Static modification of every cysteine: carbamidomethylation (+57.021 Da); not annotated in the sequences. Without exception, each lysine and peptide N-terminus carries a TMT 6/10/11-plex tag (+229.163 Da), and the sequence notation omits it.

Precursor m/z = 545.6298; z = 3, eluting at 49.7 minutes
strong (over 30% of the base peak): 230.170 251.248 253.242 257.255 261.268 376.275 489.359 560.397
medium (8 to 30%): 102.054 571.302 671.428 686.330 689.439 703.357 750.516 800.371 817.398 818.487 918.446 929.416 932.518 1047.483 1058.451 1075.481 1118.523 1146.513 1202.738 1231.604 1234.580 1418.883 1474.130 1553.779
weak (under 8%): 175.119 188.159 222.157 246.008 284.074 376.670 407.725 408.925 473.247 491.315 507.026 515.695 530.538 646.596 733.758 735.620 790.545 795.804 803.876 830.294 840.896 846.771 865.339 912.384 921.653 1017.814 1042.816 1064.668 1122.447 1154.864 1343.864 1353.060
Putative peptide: RSDDNEEALK (almost certain)
Calculated monoisotopic mass: 1633.8677 Da; Precursor error: -0.1 ppm; Intensity explained: 40%; Backbone bonds with an ion: 6 of 9; Source protein: Adenylate kinase (MGAL_10B014075, A0A8B6GKD6); Position in protein: 172-181; Organism: Mytilus galloprovincialis; Observed mass: 1633.868 Da; Order not fixed by the main ion series: R1-D4
Peaks accounted for: [(489.359, "y2"), (376.275, "y1"), (230.170, "whole tag"), (560.397, "y3"), (102.054, "imm. E"), (932.518, "y6"), (689.439, "y4"), (686.330, "b4-17"), (671.428, "y4-18"), (703.357, "b4"), (800.371, "b5-17"), (1075.481, "b7"), (1231.604, "y9-18"), (1118.523, "a8"), (817.398, "b5"), (1058.451, "b7-17"), (1146.513, "b8"), (818.487, "y5"), (571.302, "b3-17"), (929.416, "b6-17"), (1047.483, "a7")]

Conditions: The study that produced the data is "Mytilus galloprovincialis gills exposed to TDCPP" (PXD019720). Sample origin: Mytilus galloprovincialis. Conditions of this sample: run type: fraction series; material: gills; mixed conditions: control, solvent control (acetone) and TDCPP 10 µg/L at 7 and 28 days; extract: high pH reversed-phase peptide fraction; fraction: fraction 1. Cleaved with trypsin. MS used: LTQ Orbitrap Elite.